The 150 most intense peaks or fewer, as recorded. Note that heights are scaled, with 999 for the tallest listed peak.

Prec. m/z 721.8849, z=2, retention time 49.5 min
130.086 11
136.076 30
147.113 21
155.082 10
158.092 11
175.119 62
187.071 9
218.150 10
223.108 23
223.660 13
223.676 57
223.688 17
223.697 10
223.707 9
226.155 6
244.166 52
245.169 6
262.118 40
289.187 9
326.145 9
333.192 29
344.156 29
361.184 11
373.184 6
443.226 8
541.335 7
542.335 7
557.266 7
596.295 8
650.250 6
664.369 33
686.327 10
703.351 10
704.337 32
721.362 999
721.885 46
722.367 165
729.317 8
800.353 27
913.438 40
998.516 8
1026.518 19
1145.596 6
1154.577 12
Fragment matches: 147.113 [y1+] | 218.150 [y2+] | 289.187 [y3+] | 664.369 [y13++] | 373.184 [b3+] | 557.266 [b5+] | 729.317 [b7+] | 800.353 [b8+] | 913.438 [b9+] | 1026.518 [b10+] | 1154.577 [b11+] | 130.086 [y1-NH3+] | 721.885 [parent++]
Likeliest peptide: DTRPSGDALLQAAK
Posterior probability: 99%
Mods: none
Molecular formula: C60H103N19O22
Calculated monoisotopic mass: 1441.7525 Da
Matched intensity: 13%
Cleavages seen: 10 of 13
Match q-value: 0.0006
Protein match: Phosphoacetylglucosamine mutase (KK1_013345, A0A151TJ63)
Location: 134-147
Organism: Cajanus cajan
Measured neutral mass: 1441.755 Da
Order not shown by the fragments: T2-R3, P4-S5, G6-D7

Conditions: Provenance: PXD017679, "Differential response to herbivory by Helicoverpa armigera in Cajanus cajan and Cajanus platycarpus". The biological source of the sample is Cajanus cajan. Sample conditions: material: leaf. Proteins were cut into peptides with trypsin. Recorded on Q Exactive HF.